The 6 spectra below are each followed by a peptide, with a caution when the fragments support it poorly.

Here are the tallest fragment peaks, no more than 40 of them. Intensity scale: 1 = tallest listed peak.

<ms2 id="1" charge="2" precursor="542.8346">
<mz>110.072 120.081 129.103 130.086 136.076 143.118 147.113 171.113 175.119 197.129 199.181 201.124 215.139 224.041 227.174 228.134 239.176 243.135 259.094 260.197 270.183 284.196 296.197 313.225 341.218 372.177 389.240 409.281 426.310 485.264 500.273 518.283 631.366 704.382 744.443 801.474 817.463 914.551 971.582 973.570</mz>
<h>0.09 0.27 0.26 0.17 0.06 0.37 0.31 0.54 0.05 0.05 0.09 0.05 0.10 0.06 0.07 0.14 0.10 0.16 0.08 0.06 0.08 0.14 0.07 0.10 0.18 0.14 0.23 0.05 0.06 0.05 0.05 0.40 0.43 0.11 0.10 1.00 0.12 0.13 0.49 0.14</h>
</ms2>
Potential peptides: unassigned

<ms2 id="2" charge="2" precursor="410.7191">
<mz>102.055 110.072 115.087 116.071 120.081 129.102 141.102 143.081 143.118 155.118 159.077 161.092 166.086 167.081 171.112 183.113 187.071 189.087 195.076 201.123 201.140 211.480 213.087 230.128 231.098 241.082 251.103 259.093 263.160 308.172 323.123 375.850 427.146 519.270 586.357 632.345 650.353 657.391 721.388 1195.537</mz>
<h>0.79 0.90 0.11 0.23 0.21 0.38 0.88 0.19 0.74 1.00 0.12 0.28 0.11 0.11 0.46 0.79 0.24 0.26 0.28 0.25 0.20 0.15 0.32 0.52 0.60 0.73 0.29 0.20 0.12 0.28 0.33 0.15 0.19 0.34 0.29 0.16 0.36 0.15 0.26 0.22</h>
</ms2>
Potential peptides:
* TSIGWSR(+14.02) (prob. 30%)
* another sequence or form (prob. 70%)
Matched peaks: 519.270 [y4] | 632.345 [y5] | 189.087 [b2] | 308.172 [y5-NH3 2+] | 161.092 [a2]

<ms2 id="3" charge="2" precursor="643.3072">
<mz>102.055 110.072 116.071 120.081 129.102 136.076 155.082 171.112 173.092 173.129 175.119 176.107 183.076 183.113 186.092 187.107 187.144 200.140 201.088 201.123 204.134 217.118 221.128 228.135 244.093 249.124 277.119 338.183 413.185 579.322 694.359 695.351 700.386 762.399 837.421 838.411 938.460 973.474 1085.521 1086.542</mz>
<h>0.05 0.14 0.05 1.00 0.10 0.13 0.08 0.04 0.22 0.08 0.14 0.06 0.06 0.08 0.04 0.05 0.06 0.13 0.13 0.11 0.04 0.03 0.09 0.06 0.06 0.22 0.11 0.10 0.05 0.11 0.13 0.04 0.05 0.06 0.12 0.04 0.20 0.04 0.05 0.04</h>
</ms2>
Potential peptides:
* EAFTE(+14.02)DQIYR (prob. 90%)
Matched peaks: 175.119 [y1] | 338.183 [y2] | 579.322 [y4] | 694.359 [y5] | 837.421 [y6] | 938.460 [y7] | 1085.521 [y8] | 201.088 [b2] | 183.076 [b2-H2O] | 102.055 [a1] | 173.092 [a2] | 221.128 [internal-FT-CO] | 244.093 [internal-DQ] | 249.124 [internal-FT] | 120.081 [immonium F] | 136.076 [immonium Y]

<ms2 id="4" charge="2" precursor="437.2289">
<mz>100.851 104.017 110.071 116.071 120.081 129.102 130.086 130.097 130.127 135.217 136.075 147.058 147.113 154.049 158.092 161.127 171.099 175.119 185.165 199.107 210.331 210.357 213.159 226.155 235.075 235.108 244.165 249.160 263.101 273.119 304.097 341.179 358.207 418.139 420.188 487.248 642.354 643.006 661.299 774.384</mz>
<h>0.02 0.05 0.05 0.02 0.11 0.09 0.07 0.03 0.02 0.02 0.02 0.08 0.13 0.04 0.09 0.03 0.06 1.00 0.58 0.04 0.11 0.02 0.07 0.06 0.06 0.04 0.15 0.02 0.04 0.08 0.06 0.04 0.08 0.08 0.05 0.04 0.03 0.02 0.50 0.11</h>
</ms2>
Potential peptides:
* VIC[+71.0371]ENPK (prob. 90%)
Matched peaks: 147.113 [y1] | 244.165 [y2] | 358.207 [y3] | 487.248 [y4] | 661.299 [y5] | 774.384 [y6] | 213.159 [b2] | 129.102 [y1-H2O] | 130.086 [y1-NH3] | 226.155 [y2-H2O] | 341.179 [y3-NH3] | 185.165 [a2] | 304.097 [internal-C[+71.0371]E] | 418.139 [internal-C[+71.0371]EN]

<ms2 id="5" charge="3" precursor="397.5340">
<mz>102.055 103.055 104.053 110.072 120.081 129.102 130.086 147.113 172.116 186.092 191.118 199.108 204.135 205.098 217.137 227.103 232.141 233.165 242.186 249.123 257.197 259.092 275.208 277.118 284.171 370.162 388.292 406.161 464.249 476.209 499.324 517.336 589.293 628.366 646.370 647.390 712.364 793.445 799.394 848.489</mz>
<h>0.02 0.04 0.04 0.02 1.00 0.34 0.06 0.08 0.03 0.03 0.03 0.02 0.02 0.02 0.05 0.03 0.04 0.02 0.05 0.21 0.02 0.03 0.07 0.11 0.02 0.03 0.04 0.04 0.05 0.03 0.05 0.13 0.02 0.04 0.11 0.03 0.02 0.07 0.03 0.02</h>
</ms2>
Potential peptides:
* MLFSGEE(+14.02)VHK (prob. 20%)
* MLFSGE(+14.02)EVHK (prob. 20%)
* another sequence or form (prob. 60%)
Positional isomers that this scan does not fully resolve.
Matched peaks, assuming the first: 147.113 [y1] | 284.171 [y2] | 712.364 [y6] | 799.394 [y7] | 129.102 [y1-H2O] | 130.086 [y1-NH3] | 217.137 [a2] | 102.055 [immonium E] | 104.053 [immonium M] | 110.072 [immonium H] | 120.081 [immonium F]

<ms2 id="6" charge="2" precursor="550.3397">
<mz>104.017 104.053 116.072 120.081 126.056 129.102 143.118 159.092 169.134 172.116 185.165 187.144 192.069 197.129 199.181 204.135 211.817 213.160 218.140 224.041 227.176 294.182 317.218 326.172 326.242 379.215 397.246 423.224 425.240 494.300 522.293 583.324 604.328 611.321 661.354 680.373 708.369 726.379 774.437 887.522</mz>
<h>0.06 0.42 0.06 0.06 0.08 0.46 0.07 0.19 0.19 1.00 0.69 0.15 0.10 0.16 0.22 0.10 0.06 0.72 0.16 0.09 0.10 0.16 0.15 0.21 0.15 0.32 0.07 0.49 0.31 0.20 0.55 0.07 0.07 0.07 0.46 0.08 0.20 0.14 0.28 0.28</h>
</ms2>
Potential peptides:
* VLLLGSGE(+14.02)LGK (prob. 85%)
* another sequence or form (prob. 15%)
Matched peaks: 204.135 [y2] | 317.218 [y3] | 604.328 [y6] | 661.354 [y7] | 774.437 [y8] | 887.522 [y9] | 213.160 [b2] | 326.242 [b3] | 129.102 [y1-H2O] | 379.215 [y8-NH3 2+] | 185.165 [a2]

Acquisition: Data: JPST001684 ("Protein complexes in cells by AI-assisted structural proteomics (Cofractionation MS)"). The sample was sourced from Bacillus subtilis subsp. subtilis str. 168. The sample was digested using trypsin. MS used: Q Exactive.